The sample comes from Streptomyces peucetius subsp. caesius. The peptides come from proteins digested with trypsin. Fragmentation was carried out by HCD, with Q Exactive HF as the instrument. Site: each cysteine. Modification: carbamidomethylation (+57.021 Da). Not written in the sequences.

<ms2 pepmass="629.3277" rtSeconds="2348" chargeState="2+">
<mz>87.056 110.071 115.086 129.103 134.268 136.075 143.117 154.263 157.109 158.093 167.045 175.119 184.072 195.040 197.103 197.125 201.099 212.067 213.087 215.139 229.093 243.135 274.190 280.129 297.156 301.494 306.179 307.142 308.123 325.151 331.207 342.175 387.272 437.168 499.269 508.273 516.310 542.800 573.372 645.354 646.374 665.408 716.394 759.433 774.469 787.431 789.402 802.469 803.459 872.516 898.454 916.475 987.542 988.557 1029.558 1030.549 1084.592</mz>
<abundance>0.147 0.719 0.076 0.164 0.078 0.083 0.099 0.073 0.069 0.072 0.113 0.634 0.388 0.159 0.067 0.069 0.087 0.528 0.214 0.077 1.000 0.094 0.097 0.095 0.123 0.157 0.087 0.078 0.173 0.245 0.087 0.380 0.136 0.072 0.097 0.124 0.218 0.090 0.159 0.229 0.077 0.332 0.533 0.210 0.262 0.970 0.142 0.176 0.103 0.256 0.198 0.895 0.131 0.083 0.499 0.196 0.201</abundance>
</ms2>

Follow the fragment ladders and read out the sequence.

Precursor: m/z 629.3277; charge: 2+; neutral mass: 1256.641 Da.

y ladder, starting at 19.018 for water plus a proton, read from the C-terminus:
y1 175.119: +156.101 = R
y2 274.190: +99.071 = V
y3 387.272: +113.082 = L/I
y4 516.310: +129.038 = E
y5 645.354: +129.044 = E
y6 716.394: +71.040 = A
y7 787.431: +71.037 = A
y8 916.475: +129.044 = E
y9 1029.558: +113.083 = L/I
End of the y ladder to MH+: 228.09 = a gap consistent with M + P, or N + N

b ions read from the N-terminal end; the starting point is a proton (1.007):
b2 229.093: +228.086 = a gap consistent with M + P, or N + N
b3 342.175: +113.082 = L/I

Putting the steps together: (228.086 Da)LEAAEELVR. This is not a full sequence. I and L are not distinguished.

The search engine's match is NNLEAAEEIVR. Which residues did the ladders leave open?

NN accounts for the 228.086 gap (calc. 228.086).
Whole peptide: calculated 1256.636 Da, measured 1256.641.

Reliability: almost certain
Peaks accounted for:
mz,ion
175.12,y1
274.19,y2
387.27,y3
516.31,y4
645.35,y5
716.39,y6
787.43,y7
916.48,y8
1029.56,y9
229.09,b2
342.18,b3
157.11,y1-18
158.09,y1-17
212.07,b2-17
325.15,b3-17
87.06,a1
201.10,a2
215.14,internal LE-28
243.14,internal LE
Likely interfering peptide: RPVVVNHPDLGETIAIR, charge 3, m/z 629.36; its peaks: y5 573.37, b6 665.41, y7 759.43, b7 802.47, y8 872.52, y9 987.54